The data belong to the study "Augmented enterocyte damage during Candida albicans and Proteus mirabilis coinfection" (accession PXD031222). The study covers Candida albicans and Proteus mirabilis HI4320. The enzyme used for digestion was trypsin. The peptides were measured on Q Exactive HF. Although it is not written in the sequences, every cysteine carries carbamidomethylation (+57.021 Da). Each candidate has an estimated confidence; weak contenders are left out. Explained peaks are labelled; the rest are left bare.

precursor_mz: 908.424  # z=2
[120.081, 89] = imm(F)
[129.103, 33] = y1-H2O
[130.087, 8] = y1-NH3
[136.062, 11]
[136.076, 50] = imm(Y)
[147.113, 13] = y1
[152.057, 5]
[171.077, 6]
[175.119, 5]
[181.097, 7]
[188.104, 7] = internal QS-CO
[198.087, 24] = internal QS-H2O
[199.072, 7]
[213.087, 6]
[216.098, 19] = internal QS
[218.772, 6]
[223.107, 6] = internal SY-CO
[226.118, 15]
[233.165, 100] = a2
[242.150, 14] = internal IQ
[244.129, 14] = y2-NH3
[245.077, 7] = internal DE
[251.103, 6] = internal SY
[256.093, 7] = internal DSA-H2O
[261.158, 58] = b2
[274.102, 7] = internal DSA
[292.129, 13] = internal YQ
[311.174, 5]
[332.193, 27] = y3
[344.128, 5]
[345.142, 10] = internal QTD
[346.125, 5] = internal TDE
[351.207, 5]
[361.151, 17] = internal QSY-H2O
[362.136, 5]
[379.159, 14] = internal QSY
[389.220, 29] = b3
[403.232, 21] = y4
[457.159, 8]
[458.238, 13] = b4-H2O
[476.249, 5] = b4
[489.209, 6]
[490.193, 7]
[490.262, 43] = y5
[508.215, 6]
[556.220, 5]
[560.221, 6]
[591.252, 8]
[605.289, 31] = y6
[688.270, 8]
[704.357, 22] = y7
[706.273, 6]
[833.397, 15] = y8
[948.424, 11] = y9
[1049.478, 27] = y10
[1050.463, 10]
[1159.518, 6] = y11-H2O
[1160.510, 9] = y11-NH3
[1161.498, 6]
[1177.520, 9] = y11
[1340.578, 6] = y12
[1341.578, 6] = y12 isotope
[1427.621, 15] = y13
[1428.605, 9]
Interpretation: FIQSYQTDEVDSAANK
P(correct): 99%
Mods: none
Monoisotopic mass: 1814.8323 Da
Bonds covered: 13 of 15
Protein match: Lipoprotein (metQ, B4F246)
Protein's organism: Proteus mirabilis
Observed mass: 1814.833 Da